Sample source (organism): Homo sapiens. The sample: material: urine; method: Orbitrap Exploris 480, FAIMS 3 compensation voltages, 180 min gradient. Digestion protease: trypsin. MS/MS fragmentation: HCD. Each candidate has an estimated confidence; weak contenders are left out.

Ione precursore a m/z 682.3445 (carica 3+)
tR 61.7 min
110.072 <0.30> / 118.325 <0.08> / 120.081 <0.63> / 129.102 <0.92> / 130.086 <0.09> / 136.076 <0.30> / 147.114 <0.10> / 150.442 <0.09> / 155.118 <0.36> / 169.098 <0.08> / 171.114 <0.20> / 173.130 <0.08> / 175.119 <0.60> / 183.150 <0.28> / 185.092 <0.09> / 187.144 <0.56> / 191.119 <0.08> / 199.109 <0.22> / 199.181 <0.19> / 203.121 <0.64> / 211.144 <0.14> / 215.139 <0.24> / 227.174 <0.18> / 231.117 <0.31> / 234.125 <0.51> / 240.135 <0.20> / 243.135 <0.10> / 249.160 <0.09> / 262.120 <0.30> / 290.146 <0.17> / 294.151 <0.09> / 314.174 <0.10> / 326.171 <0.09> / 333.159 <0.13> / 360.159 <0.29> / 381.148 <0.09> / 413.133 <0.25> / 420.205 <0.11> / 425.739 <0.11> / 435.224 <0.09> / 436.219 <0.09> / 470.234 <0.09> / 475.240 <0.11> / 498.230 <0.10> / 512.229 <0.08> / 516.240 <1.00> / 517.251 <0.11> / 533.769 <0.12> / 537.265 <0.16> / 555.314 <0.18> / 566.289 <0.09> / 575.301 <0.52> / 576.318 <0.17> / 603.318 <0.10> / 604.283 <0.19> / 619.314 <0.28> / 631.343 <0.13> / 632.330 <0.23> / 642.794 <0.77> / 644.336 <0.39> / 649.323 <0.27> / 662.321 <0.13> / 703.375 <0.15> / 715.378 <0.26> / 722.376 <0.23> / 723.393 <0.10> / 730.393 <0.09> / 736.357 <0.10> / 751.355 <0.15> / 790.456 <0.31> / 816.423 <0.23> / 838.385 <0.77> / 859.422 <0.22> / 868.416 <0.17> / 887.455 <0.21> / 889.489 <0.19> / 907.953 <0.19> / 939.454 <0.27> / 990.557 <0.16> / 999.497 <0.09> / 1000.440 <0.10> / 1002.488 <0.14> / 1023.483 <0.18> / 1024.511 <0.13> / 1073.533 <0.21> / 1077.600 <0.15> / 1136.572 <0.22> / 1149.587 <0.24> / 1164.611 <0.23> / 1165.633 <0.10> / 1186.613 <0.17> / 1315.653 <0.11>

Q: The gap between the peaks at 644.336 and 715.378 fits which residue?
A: Spacing 71.042 -> alanine (A), residue mass 71.037.

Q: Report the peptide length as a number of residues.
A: A total of 18 residues.

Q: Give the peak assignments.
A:
175.119	y1 +R
290.146	y2 +D
516.240	y4 +PE
644.336	y5 +K
715.378	y6 +A
816.423	y7 +T
887.455	y8 +A
1002.488	y9 +N[Deamidated]
1073.533	y10 +A
537.265	y10(2+)
1186.613	y11 +I
1315.653	y12 +E
722.376	y13(2+) +K
907.953	y16(2+) +ELE
231.117	b2 +VM
360.159	b3 +E
859.422	b7
498.230	y4-18
435.224	y8-18(2+)
649.323	y12-18(2+)
203.121	a2
314.174	internal-EIA

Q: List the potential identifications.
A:
1) VMELEKEIAN[Deamidated]ATAKPEDR | 99%

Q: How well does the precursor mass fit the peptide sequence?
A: Since the calculated m/z is 682.3455, the error works out to -1.5 ppm.

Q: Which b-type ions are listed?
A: b2, b3 and b7.

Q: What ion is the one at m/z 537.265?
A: m/z 537.265 = y10(2+); the last 10 residues (ANATAKPEDR), charge 2+.

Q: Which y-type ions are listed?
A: y1, y2, y4, y5, y6, y7, y8, y9, y10, y11, y12, y13 and y16.